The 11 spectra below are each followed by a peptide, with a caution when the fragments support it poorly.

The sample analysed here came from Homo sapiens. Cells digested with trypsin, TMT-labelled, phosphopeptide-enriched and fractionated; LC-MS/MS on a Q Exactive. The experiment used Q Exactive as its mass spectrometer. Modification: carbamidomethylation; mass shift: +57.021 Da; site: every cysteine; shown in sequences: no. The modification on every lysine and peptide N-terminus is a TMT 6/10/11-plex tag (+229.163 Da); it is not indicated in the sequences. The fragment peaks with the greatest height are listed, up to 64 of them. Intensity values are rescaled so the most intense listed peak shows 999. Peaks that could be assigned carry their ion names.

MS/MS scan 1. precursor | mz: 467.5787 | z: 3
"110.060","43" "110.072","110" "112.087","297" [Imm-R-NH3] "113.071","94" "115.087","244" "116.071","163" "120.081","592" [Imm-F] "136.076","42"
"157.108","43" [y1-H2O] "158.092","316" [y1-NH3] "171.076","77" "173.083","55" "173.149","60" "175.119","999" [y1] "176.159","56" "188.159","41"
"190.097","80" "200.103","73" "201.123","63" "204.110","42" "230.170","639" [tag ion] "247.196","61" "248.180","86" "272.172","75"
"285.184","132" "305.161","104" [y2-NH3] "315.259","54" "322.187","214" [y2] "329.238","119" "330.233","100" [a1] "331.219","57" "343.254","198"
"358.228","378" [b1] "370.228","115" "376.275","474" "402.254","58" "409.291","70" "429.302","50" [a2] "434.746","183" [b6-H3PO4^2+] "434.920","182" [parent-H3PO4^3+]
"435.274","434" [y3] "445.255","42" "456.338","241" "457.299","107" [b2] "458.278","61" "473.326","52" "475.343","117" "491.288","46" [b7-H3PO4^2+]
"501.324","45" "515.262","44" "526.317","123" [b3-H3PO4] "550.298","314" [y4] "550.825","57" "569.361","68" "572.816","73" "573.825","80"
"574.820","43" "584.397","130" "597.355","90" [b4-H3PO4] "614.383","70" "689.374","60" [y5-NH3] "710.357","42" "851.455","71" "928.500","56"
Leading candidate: QVS[Phospho]ARDLFR (99%)
Mods: phosphorylation on S3
Chemical formula: C55[13C]4H99N17[15N]O19P
Error: -2.4 ppm

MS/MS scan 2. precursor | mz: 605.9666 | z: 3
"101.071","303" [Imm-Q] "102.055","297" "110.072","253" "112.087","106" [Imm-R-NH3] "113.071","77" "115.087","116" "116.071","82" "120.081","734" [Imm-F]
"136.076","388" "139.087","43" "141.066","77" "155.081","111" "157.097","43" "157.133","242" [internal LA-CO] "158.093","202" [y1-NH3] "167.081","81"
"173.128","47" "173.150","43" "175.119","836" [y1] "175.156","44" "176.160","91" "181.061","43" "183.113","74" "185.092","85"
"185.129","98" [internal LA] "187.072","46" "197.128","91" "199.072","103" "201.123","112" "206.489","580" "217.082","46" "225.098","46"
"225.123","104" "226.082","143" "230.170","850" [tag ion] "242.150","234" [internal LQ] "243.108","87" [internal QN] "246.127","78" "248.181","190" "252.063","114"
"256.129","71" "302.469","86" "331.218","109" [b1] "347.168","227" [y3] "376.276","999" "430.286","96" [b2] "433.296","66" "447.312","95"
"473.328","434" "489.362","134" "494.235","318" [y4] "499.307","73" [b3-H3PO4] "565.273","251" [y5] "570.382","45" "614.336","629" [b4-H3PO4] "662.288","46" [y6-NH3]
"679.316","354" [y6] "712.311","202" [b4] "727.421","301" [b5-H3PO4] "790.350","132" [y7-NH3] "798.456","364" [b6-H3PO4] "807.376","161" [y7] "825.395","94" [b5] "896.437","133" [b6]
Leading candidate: TVS[Phospho]DLALQNAFGDR (99%)
Mods: phosphorylation on S3
Chemical formula: C72[13C]4H124N20[15N]O28P
Error: +0.7 ppm

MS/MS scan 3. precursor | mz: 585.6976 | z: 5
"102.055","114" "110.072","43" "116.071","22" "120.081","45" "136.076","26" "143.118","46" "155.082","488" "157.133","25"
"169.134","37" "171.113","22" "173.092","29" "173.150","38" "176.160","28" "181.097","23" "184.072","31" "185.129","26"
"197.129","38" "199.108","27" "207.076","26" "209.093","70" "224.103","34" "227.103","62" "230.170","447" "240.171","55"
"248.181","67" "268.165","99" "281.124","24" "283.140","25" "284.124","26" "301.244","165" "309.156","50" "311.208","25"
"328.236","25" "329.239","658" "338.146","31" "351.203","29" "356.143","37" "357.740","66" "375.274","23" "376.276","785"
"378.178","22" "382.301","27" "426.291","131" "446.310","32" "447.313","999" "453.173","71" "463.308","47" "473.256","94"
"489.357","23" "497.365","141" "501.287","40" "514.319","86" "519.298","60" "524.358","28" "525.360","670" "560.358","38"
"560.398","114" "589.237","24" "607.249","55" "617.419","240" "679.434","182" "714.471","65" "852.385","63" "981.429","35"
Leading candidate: unidentified

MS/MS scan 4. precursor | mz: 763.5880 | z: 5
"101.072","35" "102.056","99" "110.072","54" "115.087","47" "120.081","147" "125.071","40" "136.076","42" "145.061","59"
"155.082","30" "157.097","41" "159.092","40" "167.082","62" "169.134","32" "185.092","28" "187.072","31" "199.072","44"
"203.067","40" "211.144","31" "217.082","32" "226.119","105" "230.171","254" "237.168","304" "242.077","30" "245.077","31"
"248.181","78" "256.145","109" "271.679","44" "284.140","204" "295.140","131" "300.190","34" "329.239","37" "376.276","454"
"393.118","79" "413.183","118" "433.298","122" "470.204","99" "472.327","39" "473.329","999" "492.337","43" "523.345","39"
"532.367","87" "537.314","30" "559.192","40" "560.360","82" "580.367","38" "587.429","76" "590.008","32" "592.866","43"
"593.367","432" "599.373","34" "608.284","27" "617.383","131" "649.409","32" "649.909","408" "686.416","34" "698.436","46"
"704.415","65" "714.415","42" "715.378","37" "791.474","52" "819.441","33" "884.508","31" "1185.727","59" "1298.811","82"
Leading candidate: unassigned

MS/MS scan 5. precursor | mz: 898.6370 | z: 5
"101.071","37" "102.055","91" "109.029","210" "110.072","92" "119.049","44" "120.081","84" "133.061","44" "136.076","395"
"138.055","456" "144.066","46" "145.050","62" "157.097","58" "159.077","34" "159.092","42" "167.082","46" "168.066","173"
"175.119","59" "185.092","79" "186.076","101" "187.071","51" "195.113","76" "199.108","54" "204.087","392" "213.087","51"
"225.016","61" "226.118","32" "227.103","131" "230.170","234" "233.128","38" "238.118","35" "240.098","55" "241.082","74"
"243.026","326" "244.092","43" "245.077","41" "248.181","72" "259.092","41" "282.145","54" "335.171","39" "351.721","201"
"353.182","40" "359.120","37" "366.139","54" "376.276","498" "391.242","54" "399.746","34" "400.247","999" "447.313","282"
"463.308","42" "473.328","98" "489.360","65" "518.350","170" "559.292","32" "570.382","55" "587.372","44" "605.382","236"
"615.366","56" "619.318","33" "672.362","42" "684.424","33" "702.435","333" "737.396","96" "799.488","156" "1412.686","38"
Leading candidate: unidentified

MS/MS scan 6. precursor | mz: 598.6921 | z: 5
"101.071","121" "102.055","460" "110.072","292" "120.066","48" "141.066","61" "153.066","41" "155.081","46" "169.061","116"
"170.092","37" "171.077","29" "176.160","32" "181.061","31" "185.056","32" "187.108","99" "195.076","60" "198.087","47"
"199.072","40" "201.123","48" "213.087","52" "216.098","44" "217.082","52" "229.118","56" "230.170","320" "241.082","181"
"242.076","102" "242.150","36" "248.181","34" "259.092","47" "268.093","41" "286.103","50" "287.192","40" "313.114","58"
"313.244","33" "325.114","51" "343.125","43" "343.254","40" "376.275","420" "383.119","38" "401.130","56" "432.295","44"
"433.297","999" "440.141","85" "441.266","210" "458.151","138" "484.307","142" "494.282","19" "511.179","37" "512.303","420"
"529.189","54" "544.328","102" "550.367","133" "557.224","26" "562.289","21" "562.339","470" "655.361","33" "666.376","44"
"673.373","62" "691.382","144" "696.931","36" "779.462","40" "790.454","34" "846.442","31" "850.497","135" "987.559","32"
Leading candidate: not identified

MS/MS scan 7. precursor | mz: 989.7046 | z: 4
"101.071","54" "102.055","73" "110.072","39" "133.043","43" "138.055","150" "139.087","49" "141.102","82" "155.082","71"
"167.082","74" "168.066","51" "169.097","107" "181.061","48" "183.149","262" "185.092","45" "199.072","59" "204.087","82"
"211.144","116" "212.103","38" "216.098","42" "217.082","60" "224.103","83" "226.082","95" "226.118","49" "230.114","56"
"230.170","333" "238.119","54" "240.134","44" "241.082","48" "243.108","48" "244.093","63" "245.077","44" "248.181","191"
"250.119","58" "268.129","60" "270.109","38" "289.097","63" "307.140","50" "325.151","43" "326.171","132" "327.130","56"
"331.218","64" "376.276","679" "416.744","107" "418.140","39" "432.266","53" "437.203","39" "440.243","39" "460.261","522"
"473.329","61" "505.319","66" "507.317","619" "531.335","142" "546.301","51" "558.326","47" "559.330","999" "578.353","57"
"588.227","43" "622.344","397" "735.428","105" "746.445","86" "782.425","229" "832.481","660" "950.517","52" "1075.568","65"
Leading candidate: no reliable match

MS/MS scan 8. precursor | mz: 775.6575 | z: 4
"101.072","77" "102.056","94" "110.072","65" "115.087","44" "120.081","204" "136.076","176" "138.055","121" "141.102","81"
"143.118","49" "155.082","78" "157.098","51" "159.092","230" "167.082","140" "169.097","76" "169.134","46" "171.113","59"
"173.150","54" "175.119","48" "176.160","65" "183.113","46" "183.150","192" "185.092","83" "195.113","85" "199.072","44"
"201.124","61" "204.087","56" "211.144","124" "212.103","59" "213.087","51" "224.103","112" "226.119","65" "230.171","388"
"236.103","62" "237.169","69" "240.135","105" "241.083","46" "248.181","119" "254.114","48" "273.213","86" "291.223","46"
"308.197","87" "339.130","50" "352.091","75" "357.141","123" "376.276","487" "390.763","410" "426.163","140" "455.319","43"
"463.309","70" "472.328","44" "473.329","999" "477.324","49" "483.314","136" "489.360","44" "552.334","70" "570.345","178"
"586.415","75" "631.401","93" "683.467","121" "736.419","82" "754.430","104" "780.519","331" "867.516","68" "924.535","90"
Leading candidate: no peptide assigned

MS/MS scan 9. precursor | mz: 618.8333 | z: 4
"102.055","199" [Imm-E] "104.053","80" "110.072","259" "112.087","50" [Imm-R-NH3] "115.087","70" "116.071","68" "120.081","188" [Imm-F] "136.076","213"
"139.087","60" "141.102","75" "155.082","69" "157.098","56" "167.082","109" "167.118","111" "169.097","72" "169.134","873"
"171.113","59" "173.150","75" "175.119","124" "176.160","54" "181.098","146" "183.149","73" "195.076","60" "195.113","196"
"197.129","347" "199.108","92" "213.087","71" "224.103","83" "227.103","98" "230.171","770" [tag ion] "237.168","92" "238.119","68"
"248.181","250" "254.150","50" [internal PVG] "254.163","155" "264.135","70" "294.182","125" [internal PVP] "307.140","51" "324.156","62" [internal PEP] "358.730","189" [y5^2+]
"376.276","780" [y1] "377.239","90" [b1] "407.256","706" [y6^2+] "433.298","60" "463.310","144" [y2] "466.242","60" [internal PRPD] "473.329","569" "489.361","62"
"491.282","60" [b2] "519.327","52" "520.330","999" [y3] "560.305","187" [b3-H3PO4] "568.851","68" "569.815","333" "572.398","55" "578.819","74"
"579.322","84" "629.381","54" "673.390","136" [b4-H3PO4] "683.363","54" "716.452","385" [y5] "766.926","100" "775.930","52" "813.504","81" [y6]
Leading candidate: FNS[Phospho]LPRPDPEPVPPVGSK picked at isotope +1 (99%)
Mods: phosphorylation on S3
Chemical formula: C104[13C]8H178N25[15N]2O33P

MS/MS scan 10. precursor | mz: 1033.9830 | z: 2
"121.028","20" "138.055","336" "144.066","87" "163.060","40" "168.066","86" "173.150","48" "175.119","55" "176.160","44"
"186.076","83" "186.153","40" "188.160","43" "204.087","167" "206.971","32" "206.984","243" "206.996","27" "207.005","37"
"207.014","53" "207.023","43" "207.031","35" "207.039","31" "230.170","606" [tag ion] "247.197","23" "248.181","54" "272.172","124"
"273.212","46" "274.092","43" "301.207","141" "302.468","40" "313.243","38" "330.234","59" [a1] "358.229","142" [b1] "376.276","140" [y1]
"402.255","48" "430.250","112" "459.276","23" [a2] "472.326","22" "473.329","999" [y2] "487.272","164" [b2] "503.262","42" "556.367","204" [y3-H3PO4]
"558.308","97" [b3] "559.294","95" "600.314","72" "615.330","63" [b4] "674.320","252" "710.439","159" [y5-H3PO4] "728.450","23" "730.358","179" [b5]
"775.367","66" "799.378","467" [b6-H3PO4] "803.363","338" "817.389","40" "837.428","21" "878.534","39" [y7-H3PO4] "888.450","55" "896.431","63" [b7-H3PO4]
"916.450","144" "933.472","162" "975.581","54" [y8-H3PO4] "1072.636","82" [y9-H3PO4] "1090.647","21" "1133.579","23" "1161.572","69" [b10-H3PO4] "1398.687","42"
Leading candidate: QEAGDS[Phospho]PPPAPGT[Phospho]PK (99%)
Mods: phosphorylation on S6 and phosphorylation on T13
Chemical formula: C78[13C]8H139N19[15N]2O33P2
Error: -0.7 ppm

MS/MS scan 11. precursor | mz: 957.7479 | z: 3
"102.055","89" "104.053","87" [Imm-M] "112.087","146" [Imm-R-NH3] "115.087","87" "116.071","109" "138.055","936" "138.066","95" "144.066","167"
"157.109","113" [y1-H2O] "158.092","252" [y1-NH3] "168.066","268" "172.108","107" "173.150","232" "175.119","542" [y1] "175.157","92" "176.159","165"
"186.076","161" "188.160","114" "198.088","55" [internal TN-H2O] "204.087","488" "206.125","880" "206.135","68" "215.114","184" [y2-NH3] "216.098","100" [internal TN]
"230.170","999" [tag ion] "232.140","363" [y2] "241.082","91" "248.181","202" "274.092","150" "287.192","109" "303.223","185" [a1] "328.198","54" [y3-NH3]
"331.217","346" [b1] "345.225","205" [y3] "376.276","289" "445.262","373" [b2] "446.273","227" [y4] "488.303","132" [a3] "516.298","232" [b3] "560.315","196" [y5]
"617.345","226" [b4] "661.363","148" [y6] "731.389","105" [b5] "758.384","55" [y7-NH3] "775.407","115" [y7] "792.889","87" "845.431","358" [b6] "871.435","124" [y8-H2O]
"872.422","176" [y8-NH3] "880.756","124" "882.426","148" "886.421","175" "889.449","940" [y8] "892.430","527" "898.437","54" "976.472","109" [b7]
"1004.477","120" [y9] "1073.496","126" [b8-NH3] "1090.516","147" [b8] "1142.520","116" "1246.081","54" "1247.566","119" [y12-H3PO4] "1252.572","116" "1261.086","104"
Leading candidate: TNATNNMNLS[Phospho]RSSS[Phospho]DNNTNTLGR (45%) or TNATNNMNLSRSS[Phospho]S[Phospho]DNNTNTLGR (25%) or TNATNNMNLSRS[Phospho]SS[Phospho]DNNTNTLGR (10%) or TNATNNMNLS[Phospho]RS[Phospho]SSDNNTNTLGR (10%)
Positional isomers that this scan does not fully resolve.